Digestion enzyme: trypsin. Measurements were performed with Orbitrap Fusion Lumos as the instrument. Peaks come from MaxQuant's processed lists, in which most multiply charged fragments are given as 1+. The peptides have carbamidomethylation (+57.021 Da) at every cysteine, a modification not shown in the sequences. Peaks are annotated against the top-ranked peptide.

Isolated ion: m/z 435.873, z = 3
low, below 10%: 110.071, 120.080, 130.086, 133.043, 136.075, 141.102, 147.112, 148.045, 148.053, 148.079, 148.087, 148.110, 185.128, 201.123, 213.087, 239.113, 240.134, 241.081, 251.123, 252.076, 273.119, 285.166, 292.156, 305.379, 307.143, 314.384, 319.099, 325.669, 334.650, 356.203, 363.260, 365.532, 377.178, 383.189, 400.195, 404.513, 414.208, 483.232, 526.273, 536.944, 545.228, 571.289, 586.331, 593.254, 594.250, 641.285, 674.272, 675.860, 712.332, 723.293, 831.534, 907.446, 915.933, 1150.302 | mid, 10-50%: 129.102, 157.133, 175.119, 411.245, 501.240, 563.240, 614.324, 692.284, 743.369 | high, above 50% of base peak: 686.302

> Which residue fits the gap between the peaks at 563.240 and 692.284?
Gap 129.044: glutamate (E), residue mass 129.043.

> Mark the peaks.
175.119 → y1
251.123 → b4++
273.119 → y2-NH3
285.166 → b2
377.178 → y3
414.208 → b3
483.232 → b4-H2O
501.240 → b4
545.228 → y5-H2O
563.240 → y5
586.331 → a5
614.324 → b5
674.272 → y6-H2O
692.284 → y6
743.369 → b6

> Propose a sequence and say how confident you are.
RQESLEEGSDR - 99%

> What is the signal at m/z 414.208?
The ion b3 gives the peak at m/z 414.208; it corresponds to the first 3 residues (RQE), charge 1+.